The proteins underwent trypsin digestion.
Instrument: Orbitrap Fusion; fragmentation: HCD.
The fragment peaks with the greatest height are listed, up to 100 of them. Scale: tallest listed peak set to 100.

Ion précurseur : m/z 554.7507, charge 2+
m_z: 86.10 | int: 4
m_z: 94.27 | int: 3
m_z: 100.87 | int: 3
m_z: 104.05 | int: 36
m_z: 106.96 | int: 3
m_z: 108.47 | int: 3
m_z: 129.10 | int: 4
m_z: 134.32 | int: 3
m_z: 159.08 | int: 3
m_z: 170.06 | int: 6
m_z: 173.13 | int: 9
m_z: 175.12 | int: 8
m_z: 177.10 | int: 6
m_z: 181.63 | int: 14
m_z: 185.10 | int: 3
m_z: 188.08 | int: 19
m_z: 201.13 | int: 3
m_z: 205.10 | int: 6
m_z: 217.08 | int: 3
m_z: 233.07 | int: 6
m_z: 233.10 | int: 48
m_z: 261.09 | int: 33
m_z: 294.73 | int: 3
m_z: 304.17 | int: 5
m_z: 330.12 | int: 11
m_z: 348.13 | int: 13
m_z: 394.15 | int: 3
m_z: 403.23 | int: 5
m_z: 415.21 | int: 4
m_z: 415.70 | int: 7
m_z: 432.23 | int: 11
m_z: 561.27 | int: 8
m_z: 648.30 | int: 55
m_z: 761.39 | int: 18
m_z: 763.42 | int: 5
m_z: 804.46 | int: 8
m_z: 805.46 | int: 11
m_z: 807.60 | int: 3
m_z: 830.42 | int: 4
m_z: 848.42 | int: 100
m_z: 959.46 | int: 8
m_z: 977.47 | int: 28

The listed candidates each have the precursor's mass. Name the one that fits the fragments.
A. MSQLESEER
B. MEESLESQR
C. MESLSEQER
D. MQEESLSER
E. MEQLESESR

(C)
Compare the matched b and y ions: 2 for A, 4 for B, 8 for C, 2 for D and 4 for E.

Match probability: 99%
Peak identities: 175.12 [y1+]; 304.17 [y2+]; 432.23 [y3+]; 561.27 [y4+]; 648.30 [y5+]; 761.39 [y6+]; 848.42 [y7+]; 977.47 [y8+]; 261.09 [b2+]; 348.13 [b3+]; 830.42 [y7-H2O+]; 959.46 [y8-H2O+]; 330.12 [b3-H2O+]; 233.10 [a2+]; 173.13 [internal SL-CO]; 201.13 [internal SL]; 217.08 [internal ES]; 86.10 [immonium L/I]; 104.05 [immonium M]